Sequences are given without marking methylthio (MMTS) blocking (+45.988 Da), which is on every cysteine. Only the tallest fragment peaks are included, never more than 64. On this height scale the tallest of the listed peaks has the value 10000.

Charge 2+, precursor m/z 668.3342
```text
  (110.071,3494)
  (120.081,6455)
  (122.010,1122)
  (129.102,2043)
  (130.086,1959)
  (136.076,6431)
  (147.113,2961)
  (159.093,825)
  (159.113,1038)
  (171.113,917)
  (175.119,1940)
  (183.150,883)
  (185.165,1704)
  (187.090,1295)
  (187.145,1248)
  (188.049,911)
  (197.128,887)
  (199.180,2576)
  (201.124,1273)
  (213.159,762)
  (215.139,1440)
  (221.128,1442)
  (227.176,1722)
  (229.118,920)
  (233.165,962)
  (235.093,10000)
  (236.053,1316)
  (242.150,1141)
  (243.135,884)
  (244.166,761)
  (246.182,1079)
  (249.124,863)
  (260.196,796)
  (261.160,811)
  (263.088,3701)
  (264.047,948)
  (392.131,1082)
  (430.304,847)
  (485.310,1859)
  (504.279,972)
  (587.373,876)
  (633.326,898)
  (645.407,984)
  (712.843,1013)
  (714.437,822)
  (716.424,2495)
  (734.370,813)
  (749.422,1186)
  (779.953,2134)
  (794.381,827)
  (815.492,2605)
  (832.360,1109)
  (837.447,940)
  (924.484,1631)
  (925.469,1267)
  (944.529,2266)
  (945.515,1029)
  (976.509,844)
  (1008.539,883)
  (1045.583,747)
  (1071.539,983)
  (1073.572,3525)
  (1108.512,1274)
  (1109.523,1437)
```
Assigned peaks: [(147.113, "y1 +K"), (246.182, "y2 +V"), (587.373, "y5 +DLI"), (716.424, "y6 +E"), (815.492, "y7 +V"), (944.529, "y8 +E"), (1073.572, "y9 +E"), (263.088, "b2 +CL"), (392.131, "b3 +E"), (129.102, "y1-H2O"), (130.086, "y1-NH3"), (122.010, "a1"), (235.093, "a2")]
Top hit: CLEEVEDLIVK
Conf.: very strong
Other candidates: nothing close
Elemental formula: C57H98N12O20S2; Explained intensity: 33%; Bonds covered: 7 of 10; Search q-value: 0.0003; Organism: Rattus norvegicus; Observed mass: 1334.654 Da; Order not fixed by the main ion series: C1-L2, D7-I9

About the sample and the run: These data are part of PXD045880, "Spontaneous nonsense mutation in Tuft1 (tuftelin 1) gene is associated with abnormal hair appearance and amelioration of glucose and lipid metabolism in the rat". Source organism: Rattus norvegicus. Conditions of this sample: strain: BXH6 recombinant inbred; material: liver; genotype: wild type. Proteolysis was carried out with trypsin. Precursors were fragmented using HCD; instrument: Orbitrap Exploris 480.